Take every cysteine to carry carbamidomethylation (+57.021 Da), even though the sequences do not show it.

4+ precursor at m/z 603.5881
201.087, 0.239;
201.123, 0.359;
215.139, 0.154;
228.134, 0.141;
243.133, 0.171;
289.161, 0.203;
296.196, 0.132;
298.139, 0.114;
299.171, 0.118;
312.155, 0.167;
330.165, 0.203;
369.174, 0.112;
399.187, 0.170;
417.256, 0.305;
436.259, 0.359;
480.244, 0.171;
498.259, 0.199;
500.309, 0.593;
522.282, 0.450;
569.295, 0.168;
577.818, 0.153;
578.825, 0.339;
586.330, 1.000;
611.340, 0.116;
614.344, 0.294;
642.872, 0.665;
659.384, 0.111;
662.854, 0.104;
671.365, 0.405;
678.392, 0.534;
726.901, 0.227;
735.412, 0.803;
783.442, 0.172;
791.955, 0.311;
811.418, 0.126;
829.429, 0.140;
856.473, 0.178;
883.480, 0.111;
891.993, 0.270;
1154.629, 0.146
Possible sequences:
1. ISLESVAELNALGDALRLENRK (confidence 0.99)
PTMs: none; Theoretical neutral mass: 2410.3180 Da; Bonds covered: 11 of 21; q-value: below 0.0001; Source protein: Uncharacterized protein (LMXM_23_0080, E9AW08); Precursor neutral mass: 2410.323 Da; Order taken from the database: I1-S2, L3-V6, G13-D14, A15-R17, L18-E19, N20-K22
Assignments: int(AE) at 201.09 | b2 at 201.12 | int(LE-CO) at 215.14 | int(LN) at 228.13 | int(LE) at 243.13 | b3-H2O at 296.20 | int(LNA) at 299.17 | int(SLE-H2O) at 312.16 | int(SLE) at 330.17 | y3 at 417.26 | y8++ at 500.31 | y10-NH3++ at 577.82 | y10++ at 586.33 | b6-H2O at 611.34 | y11++ at 642.87 | y5 at 659.38 | y12++ at 678.39 | y13-NH3++ at 726.90 | y13++ at 735.41 | y14-NH3++ at 783.44 | y14++ at 791.96 | b8-H2O at 811.42 | b8 at 829.43 | y15++ at 856.47 | y16-NH3++ at 883.48 | y16++ at 891.99 | y10-NH3 at 1154.63

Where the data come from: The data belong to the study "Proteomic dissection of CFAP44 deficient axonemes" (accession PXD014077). Organism: Leishmania mexicana MHOM/GT/2001/U1103. Sample details: strain: MHOM/GT/2001/U1103 Cas9 T7; material: flagellar skeletons (axonemes) of promastigotes; genotype: parental (Cas9 T7); extract: detergent- and salt-insoluble flagellar skeleton fraction. Enzyme: trypsin. Instrument and fragmentation method: Q Exactive, HCD.